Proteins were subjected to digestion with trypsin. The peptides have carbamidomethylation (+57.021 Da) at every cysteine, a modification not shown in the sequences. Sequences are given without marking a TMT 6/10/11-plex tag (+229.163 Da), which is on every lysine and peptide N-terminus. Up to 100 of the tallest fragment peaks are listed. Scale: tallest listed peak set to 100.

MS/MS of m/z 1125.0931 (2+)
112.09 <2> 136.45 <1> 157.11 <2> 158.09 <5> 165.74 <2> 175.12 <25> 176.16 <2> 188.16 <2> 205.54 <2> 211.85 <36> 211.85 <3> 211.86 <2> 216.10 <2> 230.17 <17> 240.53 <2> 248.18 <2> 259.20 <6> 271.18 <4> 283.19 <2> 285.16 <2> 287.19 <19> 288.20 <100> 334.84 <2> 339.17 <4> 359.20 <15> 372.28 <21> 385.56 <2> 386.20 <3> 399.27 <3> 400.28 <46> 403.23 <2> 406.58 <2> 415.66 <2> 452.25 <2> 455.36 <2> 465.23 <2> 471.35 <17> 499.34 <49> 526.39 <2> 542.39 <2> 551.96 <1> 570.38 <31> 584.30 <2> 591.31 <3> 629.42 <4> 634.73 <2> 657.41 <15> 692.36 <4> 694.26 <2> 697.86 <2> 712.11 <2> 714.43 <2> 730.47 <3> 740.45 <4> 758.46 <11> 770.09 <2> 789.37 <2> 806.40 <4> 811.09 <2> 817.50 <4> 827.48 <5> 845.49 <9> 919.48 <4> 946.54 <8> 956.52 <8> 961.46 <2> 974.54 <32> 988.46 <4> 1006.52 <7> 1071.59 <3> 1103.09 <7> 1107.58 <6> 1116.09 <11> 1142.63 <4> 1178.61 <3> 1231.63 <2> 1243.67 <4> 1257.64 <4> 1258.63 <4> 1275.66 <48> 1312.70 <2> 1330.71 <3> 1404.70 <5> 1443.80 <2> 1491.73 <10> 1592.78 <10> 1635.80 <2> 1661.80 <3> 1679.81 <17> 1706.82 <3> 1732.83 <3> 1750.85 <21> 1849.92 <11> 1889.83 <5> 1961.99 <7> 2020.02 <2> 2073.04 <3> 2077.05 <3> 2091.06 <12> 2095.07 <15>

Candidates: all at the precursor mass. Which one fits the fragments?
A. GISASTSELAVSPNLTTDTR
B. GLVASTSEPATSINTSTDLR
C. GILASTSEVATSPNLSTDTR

B, namely GLVASTSEPATSINTSTDLR. Matched b and y ions: 4 for A, 30 for B and 7 for C.

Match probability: 99%
Peak assignments: 112.09 = imm R-NH3; 157.11 = y1-H2O; 158.09 = y1-NH3; 175.12 = y1; 216.10 = int(NT); 230.17 = tag ion; 259.20 = a1; 271.18 = y2-NH3; 287.19 = b1; 288.20 = y2; 372.28 = a2; 386.20 = y3-NH3; 400.28 = b2; 403.23 = y3; 471.35 = a3; 499.34 = b3; 542.39 = a4; 570.38 = b4; 584.30 = int(PATSIN); 591.31 = y5; 629.42 = a5; 657.41 = b5; 692.36 = y6; 730.47 = a6; 740.45 = b6-H2O; 758.46 = b6; 789.37 = y7-NH3; 806.40 = y7; 817.50 = a7; 827.48 = b7-H2O; 845.49 = b7; 919.48 = y8; 946.54 = a8; 956.52 = b8-H2O; 974.54 = b8; 1006.52 = y9; 1071.59 = b9; 1116.09 = prec-H2O++; 1142.63 = b10; 1178.61 = y11; 1243.67 = b11; 1257.64 = y12-H2O; 1258.63 = y12-NH3; 1275.66 = y12; 1312.70 = b12-H2O; 1330.71 = b12; 1404.70 = y13; 1443.80 = b13; 1491.73 = y14; 1592.78 = y15; 1661.80 = y16-H2O; 1679.81 = y16; 1732.83 = y17-H2O; 1750.85 = y17; 1849.92 = y18; 1961.99 = b18